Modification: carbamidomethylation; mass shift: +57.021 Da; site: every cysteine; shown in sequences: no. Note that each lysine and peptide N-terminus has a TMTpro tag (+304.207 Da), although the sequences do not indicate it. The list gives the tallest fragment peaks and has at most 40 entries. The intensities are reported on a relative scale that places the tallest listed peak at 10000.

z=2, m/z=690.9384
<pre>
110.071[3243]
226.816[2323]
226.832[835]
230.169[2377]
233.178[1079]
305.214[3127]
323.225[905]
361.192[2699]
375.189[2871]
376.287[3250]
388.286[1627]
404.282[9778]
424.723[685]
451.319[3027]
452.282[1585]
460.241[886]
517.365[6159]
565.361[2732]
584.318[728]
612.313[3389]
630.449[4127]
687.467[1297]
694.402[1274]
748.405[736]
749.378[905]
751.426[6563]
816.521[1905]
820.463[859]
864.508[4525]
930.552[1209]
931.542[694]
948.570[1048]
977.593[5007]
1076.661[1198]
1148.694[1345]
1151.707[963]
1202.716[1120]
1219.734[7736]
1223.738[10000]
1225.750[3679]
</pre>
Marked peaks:
* 451.319 = y1 +K
* 565.361 = y2 +N
* 694.402 = y3 +E
* 751.426 = y4 +G
* 864.508 = y5 +L
* 977.593 = y6 +L
* 404.282 = b1 +V
* 517.365 = b2 +L
* 630.449 = b3 +L
* 687.467 = b4 +G
* 930.552 = b6 +EN
* 376.287 = a1
* 305.214 = cleaved tag
Call: VLLGENK [firm, 99%]
Mods: only the fixed ones
Chemical formula: C50[13C]14H111N11[15N]4O17
Precursor mass error: -0.8 ppm
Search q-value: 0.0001
Residues the ladder does not order: none

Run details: Digestion enzyme: trypsin. Instrument: Orbitrap Fusion Lumos.